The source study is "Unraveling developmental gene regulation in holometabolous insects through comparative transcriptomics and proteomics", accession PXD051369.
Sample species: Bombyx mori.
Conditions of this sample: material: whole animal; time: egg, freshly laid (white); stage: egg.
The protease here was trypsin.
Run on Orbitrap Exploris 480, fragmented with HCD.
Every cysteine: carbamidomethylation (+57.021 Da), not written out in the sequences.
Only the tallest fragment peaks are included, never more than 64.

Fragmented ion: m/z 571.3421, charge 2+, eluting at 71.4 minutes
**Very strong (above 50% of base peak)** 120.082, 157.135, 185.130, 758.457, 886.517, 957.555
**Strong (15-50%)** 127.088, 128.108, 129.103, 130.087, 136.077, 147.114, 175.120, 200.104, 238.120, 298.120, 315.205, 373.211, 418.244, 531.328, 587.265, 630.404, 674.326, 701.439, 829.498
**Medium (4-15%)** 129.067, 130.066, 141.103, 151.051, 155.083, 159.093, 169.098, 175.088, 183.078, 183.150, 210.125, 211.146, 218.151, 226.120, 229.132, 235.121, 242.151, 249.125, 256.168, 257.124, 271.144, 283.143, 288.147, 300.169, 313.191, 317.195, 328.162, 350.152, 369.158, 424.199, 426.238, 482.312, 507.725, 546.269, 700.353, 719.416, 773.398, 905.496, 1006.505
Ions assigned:
* 175.120 = y1
* 317.195 = y3
* 418.244 = y4
* 531.328 = y5
* 630.404 = y6
* 701.439 = y7
* 758.457 = y8
* 829.498 = y9
* 886.517 = y10
* 957.555 = y11
* 185.130 = b2
* 256.168 = b3
* 313.191 = b4
* 229.132 = y2-NH3
* 300.169 = y3-NH3
* 157.135 = a2
* 129.067 = int. AG
* 200.104 = int. AGA
* 242.151 = int. LAG
* 257.124 = int. AGAG
Interpretation: ALAGAGAVLTAAR [0.99]
Molecular formula: C49H88N16O15 | Monoisotopic mass: 1140.6615 Da | Backbone bonds with an ion: 10 of 12 | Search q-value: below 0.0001 | Source protein: 26S proteasome non-ATPase regulatory subunit 13 (693113, Q2F5J1) | Position in protein: 348-360 | Organism: Bombyx mori | Precursor neutral mass: 1140.670 Da | Order taken from the database: A1-L2